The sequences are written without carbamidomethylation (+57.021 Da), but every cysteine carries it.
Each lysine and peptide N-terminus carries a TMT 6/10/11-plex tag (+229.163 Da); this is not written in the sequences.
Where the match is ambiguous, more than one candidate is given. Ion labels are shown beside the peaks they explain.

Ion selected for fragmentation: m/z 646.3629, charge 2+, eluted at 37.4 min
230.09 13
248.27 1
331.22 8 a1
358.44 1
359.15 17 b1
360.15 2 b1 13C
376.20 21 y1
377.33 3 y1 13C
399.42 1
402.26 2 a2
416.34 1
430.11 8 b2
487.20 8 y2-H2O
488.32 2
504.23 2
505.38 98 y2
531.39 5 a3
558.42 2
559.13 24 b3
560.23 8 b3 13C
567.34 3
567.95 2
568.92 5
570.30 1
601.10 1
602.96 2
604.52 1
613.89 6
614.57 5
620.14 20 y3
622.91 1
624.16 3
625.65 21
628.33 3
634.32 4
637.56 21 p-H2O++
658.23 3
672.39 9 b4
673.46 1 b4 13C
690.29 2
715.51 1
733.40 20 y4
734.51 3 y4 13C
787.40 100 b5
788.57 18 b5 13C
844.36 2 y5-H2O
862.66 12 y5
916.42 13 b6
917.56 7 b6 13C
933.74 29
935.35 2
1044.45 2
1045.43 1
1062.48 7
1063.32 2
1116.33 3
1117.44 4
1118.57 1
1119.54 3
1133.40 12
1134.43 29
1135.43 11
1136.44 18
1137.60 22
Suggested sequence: EAELDEK
Conf.: 99%
Modified residues: only the fixed ones; Formula: C50[13C]8H96N10[15N]2O20; Precursor error: +3.1 ppm; Backbone bonds with an ion: 6 of 6; From protein: Isoform 7 of Ankyrin-2 (Ank2, Q8C8R3-7); Protein positions: 13-19; Measured neutral mass: 1290.711 Da

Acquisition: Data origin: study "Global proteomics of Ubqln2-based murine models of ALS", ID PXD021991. Species in the dataset: Homo sapiens and Mus musculus. Conditions of this sample: material: hippocampus; tmt channels: Ubqln2 knockout and wild type littermates mixed; method: TMT10-plex SPS-MS3, Orbitrap Fusion; fraction: 4. The enzyme used for digestion was trypsin. The data were collected using CID fragmentation. Fragments were measured at unit resolution, so match them within 0.5 m/z.